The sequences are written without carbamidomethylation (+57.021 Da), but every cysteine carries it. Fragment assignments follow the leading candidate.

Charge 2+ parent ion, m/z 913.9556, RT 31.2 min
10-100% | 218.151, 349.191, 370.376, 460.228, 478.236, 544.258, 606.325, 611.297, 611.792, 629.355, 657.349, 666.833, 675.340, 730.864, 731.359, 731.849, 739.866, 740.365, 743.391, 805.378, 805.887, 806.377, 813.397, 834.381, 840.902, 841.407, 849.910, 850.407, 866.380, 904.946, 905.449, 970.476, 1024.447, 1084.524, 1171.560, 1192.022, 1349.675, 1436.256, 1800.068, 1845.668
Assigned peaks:
- 905.449: precursor-NH3(2+)
- 841.407: b14(2+)+i
- 478.236: y4
- 740.365: b12(2+)+i
- 657.349: b5
- 675.340: b11(2+)
- 840.902: b14(2+)
- 739.866: b12(2+)
- 731.359: b12-NH3(2+)
- 606.325: y5
- 666.833: b11-NH3(2+)
- 349.191: y3
- 970.476: b8
- 1084.524: b9
- 805.378: b13(2+)
- 1349.675: b11
- 730.864: b12-H2O(2+)
- 904.946: precursor-H2O(2+)
- 218.151: y2
- 544.258: b4
- 629.355: a5
- 460.228: y4-H2O
- 743.391: y6
- 611.297: b10(2+)
Putative peptide: RWNSLPSENHKEMAK - 0.99
Modifications: none; Matched intensity: 68%; Backbone bonds with an ion: 9 of 14; Organism: Homo sapiens; Measured neutral mass: 1825.897 Da; Stretches of unproven order: R1-S4, P6-E8

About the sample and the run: This one is from Homo sapiens. Digestion enzyme: trypsin. Fragment ions were generated by HCD.